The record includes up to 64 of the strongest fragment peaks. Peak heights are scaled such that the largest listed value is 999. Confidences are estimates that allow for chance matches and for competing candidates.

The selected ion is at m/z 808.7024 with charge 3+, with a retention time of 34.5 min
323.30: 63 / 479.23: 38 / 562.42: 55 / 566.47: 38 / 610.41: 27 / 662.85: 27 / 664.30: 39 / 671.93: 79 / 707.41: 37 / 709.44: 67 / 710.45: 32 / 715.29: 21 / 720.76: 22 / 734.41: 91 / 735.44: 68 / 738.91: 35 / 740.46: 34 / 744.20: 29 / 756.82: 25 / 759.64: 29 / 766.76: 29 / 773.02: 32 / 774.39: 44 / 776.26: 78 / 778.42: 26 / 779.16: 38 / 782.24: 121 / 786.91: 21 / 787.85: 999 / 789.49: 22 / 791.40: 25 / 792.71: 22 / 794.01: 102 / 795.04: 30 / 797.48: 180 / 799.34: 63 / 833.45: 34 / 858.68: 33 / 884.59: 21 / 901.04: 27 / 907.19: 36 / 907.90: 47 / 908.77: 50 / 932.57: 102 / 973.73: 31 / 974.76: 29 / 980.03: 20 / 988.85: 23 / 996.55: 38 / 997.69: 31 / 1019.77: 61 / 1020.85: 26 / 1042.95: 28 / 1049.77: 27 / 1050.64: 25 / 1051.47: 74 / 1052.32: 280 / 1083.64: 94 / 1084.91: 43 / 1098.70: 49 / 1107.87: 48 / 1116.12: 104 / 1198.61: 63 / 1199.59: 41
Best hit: (cam)-HQGVMVGM(ox)GQKDSYVGDEAQSK
ID confidence: 50%
Could also be: H(cam)QGVMVGM(ox)GQKDSYVGDEAQSK - 25%
Precursor neutral mass: 2423.085 Da
Explained peaks (best match): 323.30 is b2, 562.42 is y5, 610.41 is b5, 709.44 is b6, 710.45 is b6 isotope, 734.41 is y7, 833.45 is y8, 858.68 is y16++, 973.73 is y18++, 1083.64 is y10, 1098.70 is b10, 1198.61 is y11, 1199.59 is y11 isotope

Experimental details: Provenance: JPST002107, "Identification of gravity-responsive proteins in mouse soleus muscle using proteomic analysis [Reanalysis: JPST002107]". The sample analysed here came from Mus musculus. Protein cleavage by trypsin. The mass spectrometer used was LTQ Orbitrap Elite, with CID as the fragmentation method. MS2 resolution: low (0.5 m/z tolerance).